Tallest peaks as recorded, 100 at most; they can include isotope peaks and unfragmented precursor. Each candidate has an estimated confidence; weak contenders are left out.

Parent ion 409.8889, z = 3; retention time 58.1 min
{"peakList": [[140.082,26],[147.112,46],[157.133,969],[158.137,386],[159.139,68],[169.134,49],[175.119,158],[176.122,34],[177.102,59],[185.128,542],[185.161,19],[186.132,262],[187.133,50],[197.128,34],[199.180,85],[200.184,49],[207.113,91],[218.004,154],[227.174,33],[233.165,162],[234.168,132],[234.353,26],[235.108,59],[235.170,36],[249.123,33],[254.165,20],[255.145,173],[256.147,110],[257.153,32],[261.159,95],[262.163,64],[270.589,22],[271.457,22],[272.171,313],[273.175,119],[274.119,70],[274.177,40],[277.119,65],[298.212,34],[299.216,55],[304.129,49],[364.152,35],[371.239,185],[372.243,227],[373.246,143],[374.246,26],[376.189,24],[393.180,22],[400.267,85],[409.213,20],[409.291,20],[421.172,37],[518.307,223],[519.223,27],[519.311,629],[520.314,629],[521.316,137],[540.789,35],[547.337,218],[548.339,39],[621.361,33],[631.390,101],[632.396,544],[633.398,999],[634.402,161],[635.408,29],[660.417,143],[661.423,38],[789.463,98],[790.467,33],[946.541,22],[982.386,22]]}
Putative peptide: FGSFEIFKPR, probability 0.99
Molecular formula: C60H86N14O14
Calculated mass: 1226.6448 Da
Mass error: +0.1 ppm
Share of listed intensity explained: 17%
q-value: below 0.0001
Protein: Selenoprotein O (SELENOO, G3X686)
Position in protein: 259-268
Peak labels:
* 175.119 = y1
* 176.122 = y1 M+1
* 177.102 = a2
* 255.145 = y2-17
* 272.171 = y2
* 273.175 = y2 M+1
* 274.119 = b3-18
* 274.177 = y2 M+2
* 400.267 = y3
* 540.789 = y9(2+)
* 547.337 = y4
* 548.339 = y4 M+1
* 660.417 = y5
* 661.423 = y5 M+1
* 789.463 = y6
* 790.467 = y6 M+1

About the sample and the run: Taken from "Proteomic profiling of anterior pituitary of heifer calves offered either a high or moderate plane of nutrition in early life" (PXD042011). Sample origin: Bos taurus. Sample details: material: anterior pituitary; time: 21 weeks of age. The sample was digested using trypsin. Fragment spectra were generated by HCD and measured on Q Exactive HF.